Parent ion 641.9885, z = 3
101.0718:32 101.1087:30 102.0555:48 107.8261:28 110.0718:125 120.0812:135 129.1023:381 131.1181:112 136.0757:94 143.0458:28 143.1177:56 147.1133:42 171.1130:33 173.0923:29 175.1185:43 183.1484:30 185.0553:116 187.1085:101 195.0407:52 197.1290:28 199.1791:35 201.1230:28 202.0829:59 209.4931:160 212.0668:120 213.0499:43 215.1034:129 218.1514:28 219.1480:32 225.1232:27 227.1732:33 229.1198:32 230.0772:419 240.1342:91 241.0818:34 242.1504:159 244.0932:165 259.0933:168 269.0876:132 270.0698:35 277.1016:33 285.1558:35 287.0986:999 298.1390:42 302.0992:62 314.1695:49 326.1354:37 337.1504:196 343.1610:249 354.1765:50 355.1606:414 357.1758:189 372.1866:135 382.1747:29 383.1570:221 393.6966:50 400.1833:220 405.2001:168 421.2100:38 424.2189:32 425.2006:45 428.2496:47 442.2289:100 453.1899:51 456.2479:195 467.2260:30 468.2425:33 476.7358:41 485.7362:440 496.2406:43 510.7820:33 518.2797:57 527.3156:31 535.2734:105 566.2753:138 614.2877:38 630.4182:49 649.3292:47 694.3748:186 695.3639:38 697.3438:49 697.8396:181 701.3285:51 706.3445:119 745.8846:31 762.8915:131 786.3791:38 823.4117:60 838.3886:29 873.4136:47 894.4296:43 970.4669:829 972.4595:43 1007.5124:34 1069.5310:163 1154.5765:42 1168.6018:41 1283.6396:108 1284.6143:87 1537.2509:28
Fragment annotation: 277.10 y2 | 405.20 y3 | 518.28 y4 | 649.33 y5 | 786.38 y6 | 393.70 y6²⁺ | 873.41 y7 | 970.47 y8 | 485.74 y8²⁺ | 1069.53 y9 | 535.27 y9²⁺ | 1168.60 y10 | 1283.64 y11 | 706.34 y12²⁺ | 762.89 y13²⁺ | 230.08 b2 | 287.10 b3 | 400.18 b4 | 259.09 y2-H2O | 476.74 y8-H2O²⁺ | 697.34 y12-H2O²⁺ | 697.84 y12-NH3²⁺ | 212.07 b2-H2O | 213.05 b2-NH3 | 269.09 b3-H2O | 270.07 b3-NH3 | 382.17 b4-H2O | 383.16 b4-NH3 | 496.24 b5-NH3 | 838.39 b8-NH3 | 202.08 a2 | 372.19 a4 | 143.12 internal-GL-CO | 171.11 internal-GL | 187.11 internal-DV-CO | 197.13 internal-VP | 199.18 internal-LL-CO | 215.10 internal-DV | 227.17 internal-LL | 242.15 internal-LQ | 244.09 internal-QD | 285.16 internal-NGL | 314.17 internal-DVV | 343.16 internal-QDV | 357.18 internal-LQD | 442.23 internal-QDVV | 453.19 internal-PSHM | 456.25 internal-LQDV | 566.28 internal-PSHML | 694.37 internal-PSHMLK | 101.07 Imm-Q | 101.11 Imm-K | 102.06 Imm-E | 110.07 Imm-H
Hits:
- DNGLLQDVVPSHMLKEE (confidence 0.99)
Modified residues: none | Molecular formula: C82H134N22O29S | Precursor mass error: +1.5 ppm | Intensity explained: 70% | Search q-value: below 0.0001 | Taxon: Arabidopsis thaliana | Precursor neutral mass: 1922.944 Da

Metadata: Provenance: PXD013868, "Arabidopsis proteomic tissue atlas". Species of origin: Arabidopsis thaliana. Sample details: strain: Columbia-0; genotype: wild type. The peptides come from proteins digested with trypsin. Mass spectrometer Q Exactive HF, fragmentation HCD.